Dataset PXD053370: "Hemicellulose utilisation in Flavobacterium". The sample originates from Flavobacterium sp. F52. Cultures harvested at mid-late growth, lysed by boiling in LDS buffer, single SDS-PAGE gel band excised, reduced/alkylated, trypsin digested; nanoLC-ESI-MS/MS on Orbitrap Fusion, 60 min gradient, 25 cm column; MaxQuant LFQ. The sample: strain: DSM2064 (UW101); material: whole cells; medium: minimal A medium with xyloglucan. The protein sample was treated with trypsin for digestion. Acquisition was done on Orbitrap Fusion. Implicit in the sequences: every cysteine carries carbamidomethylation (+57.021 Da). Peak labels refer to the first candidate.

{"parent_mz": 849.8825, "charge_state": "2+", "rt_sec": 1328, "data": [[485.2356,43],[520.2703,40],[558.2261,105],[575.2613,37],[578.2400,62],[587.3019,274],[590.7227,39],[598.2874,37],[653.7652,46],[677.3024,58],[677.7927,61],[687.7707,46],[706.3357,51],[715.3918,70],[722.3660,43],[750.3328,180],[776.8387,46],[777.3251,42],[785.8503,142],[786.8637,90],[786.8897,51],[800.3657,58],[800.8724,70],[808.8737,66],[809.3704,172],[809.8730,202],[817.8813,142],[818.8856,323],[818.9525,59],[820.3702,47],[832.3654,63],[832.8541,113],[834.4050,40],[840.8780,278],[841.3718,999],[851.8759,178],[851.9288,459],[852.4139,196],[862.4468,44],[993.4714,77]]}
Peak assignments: 587.3019 is y5, 715.3918 is y6, 862.4468 is y7, 993.4714 is y8, 750.3328 is y12(2+), 785.8503 is y13(2+), 575.2613 is b5, 776.8387 is b13(2+), 558.2261 is b5-NH3, 653.7652 is b11-H2O(2+), 817.8813 is prec-CH4SO(2+), 840.8780 is prec-H2O(2+), 841.3718 is prec-NH3(2+)
First choice: QAFNNMMM(ox)KPDVEK
Confidence: 0.65
Could also be: QAFNNMM(ox)MKPDVEK (0.35)
Same sequence; the site is what is uncertain.
Measured neutral mass: 1697.750 Da